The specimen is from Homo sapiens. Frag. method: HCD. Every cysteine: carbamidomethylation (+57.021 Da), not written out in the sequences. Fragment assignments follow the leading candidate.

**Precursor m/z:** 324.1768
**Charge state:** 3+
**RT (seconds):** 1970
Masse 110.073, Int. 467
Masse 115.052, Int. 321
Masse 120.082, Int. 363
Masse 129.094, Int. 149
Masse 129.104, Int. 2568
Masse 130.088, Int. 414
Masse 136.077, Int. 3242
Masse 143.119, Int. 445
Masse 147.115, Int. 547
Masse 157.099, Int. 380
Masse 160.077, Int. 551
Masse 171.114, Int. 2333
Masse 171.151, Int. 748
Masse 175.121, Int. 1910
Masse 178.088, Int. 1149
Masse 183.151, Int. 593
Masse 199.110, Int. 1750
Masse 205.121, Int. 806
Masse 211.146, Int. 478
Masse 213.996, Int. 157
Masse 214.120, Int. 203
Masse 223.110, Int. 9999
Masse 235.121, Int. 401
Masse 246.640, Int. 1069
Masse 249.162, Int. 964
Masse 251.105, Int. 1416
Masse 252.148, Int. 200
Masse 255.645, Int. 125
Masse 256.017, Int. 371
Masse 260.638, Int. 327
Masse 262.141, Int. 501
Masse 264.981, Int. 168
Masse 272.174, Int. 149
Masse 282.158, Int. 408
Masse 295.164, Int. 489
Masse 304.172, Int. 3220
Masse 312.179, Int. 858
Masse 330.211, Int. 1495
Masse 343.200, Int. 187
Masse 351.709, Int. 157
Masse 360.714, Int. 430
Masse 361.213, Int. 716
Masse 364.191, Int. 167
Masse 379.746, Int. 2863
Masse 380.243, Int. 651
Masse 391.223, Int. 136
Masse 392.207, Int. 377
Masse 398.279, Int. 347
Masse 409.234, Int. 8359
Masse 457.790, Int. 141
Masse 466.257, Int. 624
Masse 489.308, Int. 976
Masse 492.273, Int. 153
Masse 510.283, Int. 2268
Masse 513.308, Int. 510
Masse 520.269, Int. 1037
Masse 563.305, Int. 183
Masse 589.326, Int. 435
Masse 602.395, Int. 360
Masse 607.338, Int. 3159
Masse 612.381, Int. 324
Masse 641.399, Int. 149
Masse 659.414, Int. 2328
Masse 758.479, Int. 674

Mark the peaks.
a2 223.110
y3 409.234
imm(Y) 136.077
y5^2 304.172
y5 607.338
internal PT-CO 171.114
y4 510.283
y1 175.121
internal PT 199.110
b2 251.105
y4-H2O^2 246.640
y2 312.179
y3^2 205.121
internal LP-CO 183.151
y5-H2O^2 295.164
internal LP 211.146
imm(H) 110.073
y5-H2O 589.326
y6^2 360.714
internal PH 235.121
y3-NH3 392.207
b3 364.191
y6-H2O^2 351.709
y4-H2O 492.273
y3-H2O 391.223
y4^2 255.645

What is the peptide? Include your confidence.
SYLPTPHR (very high, 99%)

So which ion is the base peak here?
Ion a2 is the peak at m/z 223.110: the first 2 residues (SY), charge 1+, minus CO.

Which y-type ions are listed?
y1, y2, y3, y4, y5 and y6.